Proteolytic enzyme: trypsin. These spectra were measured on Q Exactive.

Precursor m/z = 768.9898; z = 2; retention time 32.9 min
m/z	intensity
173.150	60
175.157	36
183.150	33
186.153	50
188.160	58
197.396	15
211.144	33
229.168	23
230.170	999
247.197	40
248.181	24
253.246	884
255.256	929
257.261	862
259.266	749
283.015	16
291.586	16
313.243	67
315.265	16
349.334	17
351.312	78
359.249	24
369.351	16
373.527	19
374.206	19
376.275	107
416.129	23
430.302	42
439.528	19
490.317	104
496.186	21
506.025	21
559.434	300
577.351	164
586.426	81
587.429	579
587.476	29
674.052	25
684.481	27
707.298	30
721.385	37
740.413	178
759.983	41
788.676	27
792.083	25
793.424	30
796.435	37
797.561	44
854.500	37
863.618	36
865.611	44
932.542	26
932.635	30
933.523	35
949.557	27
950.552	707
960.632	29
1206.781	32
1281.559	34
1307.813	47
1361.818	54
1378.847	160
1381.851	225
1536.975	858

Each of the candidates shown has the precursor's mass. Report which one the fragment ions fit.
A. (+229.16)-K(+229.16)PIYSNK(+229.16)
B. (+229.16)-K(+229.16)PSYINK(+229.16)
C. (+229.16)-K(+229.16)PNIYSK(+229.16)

A, which is (+229.16)-K(+229.16)PIYSNK(+229.16).

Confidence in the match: 99%
Identified fragments:
| m/z | ion |
|---|---|
| 230.170 | tag ion |
| 359.249 | y1-NH3 |
| 374.206 | int(PIY) |
| 376.275 | y1 |
| 490.317 | y2 |
| 559.434 | a1 |
| 577.351 | y3 |
| 587.429 | b1 |
| 684.481 | b2 |
| 740.413 | y4 |
| 759.983 | parent-H2O++ |
| 797.561 | b3 |
| 932.542 | y6-H2O |
| 932.635 | a4 |
| 933.523 | y6-NH3 |
| 950.552 | y6 |
| 960.632 | b4 |
| 1536.975 | parent |